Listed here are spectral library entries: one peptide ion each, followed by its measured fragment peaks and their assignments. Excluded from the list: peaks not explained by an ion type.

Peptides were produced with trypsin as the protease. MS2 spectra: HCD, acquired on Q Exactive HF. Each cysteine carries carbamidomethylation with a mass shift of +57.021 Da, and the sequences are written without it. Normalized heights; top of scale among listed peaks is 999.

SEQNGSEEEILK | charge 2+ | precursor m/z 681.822
101.07 <510> (immonium Q)
129.10 <164> (y1-H2O)
130.09 <162> (y1-NH3)
147.11 <549> (y1)
189.09 <998> (a2)
217.08 <866> (b2)
243.11 <310> (QN internal)
260.20 <603> (y2)
345.14 <320> (b3)
373.28 <302> (y3)
459.18 <134> (b4)
499.18 <64> (b5-NH3)
502.32 <261> (y4)
564.78 <601> (y10-H2O 2+)
565.27 <283> (y10-NH3 2+)
573.79 <78> (y10 2+)
631.37 <371> (y5)
760.41 <333> (y6)
847.44 <324> (y7)
904.46 <971> (y8)
1001.47 <189> (y9-NH3)
1018.50 <999> (y9)
1129.53 <428> (y10-NH3)
1146.56 <242> (y10)
Probability correct: 0.99

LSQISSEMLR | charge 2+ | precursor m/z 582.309
101.07 <468> (immonium Q)
173.13 <144> (a2)
175.12 <321> (y1)
201.12 <108> (b2)
311.17 <256> (b3-H2O)
329.18 <222> (b3)
473.25 <333> (y8-H2O 2+)
548.28 <150> (y4)
635.32 <287> (y5)
722.35 <999> (y6)
835.43 <628> (y7)
963.50 <250> (y8)
1050.53 <154> (y9)
Probability correct: 0.99

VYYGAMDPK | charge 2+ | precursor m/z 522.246
129.10 <177> (y1-H2O)
130.09 <32> (y1-NH3)
136.08 <999> (immonium Y)
147.11 <121> (y1)
193.10 <32> (YG-CO internal)
221.09 <28> (YG internal)
226.16 <85> (y2-H2O)
235.14 <794> (a2)
244.17 <880> (y2)
263.14 <270> (b2)
292.13 <74> (YGA internal)
318.11 <25> (AMD internal)
359.19 <24> (y3)
375.13 <68> (GAMD internal)
490.23 <25> (y4)
618.29 <254> (y6)
781.36 <472> (y7)
944.42 <91> (y8)
Probability correct: 0.99

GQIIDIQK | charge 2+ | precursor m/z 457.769
129.10 <346> (y1-H2O)
130.09 <194> (y1-NH3)
147.11 <323> (y1)
169.06 <470> (b2-NH3)
186.09 <999> (b2)
258.14 <164> (y2-NH3)
275.17 <219> (y2)
342.20 <241> (IID internal)
388.26 <209> (y3)
503.28 <435> (y4)
616.37 <580> (y5)
623.34 <846> (b6-NH3)
729.45 <721> (y6)
Probability correct: 0.99